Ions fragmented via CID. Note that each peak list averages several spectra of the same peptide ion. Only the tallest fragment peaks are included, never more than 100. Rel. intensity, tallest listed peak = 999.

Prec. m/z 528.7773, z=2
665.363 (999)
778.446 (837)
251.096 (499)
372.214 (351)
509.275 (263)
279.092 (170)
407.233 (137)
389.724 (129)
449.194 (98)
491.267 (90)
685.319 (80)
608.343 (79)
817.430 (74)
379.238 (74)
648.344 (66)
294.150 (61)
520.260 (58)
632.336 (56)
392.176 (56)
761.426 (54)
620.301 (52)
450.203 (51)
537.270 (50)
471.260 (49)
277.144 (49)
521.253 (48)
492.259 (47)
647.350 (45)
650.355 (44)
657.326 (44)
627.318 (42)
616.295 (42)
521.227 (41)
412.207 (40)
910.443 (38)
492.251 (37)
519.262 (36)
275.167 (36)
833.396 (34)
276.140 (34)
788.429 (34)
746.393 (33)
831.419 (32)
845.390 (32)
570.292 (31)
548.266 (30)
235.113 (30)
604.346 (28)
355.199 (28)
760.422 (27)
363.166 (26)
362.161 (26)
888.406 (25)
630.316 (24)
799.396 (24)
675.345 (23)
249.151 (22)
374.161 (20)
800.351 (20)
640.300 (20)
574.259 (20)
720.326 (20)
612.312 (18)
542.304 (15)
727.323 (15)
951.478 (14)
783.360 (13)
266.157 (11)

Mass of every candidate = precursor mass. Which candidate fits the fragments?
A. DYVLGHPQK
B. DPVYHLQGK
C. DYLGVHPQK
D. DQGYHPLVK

Best fit: C
The number of matched b and y ions is 11 for A, 2 for B, 14 for C and 3 for D.

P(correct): 99%
Labelled peaks: y6 665.363 | y7 778.446 | a2 251.096 | y3 372.214 | y4 509.275 | b2 279.092 | int. LGVH 407.233 | y7++ 389.724 | b4 449.194 | y4-H2O 491.267 | b6 685.319 | y5 608.343 | y6-NH3 648.344 | int. GVH 294.150 | precursor-NH3++ 520.260 | b3 392.176 | y7-NH3 761.426 | b4 iso1 450.203 | y8++ 471.260 | y4-NH3 492.259 | a6 657.326 | b8 910.443 | y2 275.167 | b5 548.266 | int. HP 235.113 | y3-NH3 355.199 | int. HPQ 363.166 | b3-H2O 374.161